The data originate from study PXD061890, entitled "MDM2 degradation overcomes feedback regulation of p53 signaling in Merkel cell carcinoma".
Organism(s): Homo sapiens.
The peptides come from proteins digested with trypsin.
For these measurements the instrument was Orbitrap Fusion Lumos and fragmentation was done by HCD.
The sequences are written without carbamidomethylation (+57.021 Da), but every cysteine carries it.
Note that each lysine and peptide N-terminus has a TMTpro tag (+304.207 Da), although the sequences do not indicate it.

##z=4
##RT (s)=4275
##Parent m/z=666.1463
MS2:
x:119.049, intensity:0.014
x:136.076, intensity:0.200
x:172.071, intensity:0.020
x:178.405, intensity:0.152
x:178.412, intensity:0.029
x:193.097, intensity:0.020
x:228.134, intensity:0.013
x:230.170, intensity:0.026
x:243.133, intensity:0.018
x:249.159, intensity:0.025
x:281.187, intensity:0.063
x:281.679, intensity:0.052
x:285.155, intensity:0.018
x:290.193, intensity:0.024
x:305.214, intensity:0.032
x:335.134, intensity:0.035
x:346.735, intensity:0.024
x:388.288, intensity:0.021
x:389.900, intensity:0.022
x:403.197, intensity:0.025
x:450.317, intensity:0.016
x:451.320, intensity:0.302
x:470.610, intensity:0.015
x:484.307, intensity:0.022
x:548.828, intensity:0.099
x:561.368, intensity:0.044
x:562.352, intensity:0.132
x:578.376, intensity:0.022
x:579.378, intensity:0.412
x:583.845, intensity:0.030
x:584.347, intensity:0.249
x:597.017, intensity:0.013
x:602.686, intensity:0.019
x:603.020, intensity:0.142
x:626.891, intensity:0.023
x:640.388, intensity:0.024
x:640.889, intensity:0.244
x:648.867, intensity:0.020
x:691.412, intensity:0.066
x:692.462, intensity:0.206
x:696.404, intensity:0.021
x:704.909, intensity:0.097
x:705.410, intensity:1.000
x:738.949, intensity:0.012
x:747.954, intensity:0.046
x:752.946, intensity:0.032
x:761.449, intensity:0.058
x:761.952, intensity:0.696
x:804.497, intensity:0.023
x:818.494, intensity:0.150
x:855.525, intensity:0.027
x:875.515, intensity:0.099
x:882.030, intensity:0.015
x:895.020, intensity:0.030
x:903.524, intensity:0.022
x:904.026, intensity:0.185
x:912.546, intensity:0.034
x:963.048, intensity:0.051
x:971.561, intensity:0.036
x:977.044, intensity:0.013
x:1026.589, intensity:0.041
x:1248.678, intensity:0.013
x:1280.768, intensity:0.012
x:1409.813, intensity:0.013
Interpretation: TKEEALELINGYIQK
Conf.: very strong
Alternatives: none found
Mods: only the fixed ones; Error: -0.4 ppm; Matched intensity: 80%; Cleavages seen: 12 of 14; Source protein: Peptidyl-prolyl cis-trans isomerase NIMA-interacting 1 (PIN1, Q13526); Position in protein: 81-95; Species: Homo sapiens; Measured neutral mass: 2660.556 Da; Order taken from the database: T1-E3
Peak annotations: 136.076 Imm-Y, 172.071 internal-NG, 228.134 internal-IN, 243.133 internal-LE, 281.679 y2-NH3++, 285.155 internal-ING, 290.193 y2++, 305.214 intact tag, 335.134 internal-NGY, 346.735 y3++, 451.320 y1+, 484.307 b3++, 548.828 b4++, 561.368 y2-H2O+, 562.352 y2-NH3+, 579.378 y2+, 584.347 b5++, 640.889 b6++, 692.462 y3+, 696.404 b7-H2O++, 705.410 b7++, 752.946 b8-H2O++, 761.952 b8++, 818.494 b9++, 855.525 y4+, 875.515 b10++, 895.020 b11-H2O++, 904.026 b11++, 912.546 y5+, 977.044 b12-NH3++, 1026.589 y6+, 1280.768 b6+, 1409.813 b7+